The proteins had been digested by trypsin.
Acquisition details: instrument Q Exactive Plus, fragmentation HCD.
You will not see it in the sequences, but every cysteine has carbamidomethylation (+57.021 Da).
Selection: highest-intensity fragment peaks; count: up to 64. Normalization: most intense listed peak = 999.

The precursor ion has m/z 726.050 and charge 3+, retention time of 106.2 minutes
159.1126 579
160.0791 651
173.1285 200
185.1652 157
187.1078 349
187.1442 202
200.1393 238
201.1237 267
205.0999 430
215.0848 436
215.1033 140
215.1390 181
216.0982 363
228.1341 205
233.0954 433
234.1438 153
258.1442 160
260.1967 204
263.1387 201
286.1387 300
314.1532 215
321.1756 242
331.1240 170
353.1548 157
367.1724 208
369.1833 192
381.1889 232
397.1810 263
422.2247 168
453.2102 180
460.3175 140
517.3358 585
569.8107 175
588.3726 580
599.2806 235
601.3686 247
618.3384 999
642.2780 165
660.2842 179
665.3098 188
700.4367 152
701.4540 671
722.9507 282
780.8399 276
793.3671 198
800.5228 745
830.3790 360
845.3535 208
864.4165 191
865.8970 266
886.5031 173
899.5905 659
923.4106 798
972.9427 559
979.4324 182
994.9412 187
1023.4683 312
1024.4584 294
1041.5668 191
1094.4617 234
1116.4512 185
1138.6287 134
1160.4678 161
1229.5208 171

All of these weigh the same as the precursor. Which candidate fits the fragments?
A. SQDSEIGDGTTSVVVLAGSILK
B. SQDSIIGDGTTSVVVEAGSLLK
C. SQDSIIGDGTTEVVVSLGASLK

Candidate A.

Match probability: 99%
Interpreted peaks: {"y2": 260.20, "y3²⁺": 187.14, "y4": 460.32, "y5": 517.34, "y6": 588.37, "y7": 701.45, "y8": 800.52, "y9": 899.59, "b2": 216.10, "b3": 331.12, "b6": 660.28, "b6-H2O": 642.28, "b12-H2O": 1160.47, "int. GSI": 258.14, "int. IGD": 286.14}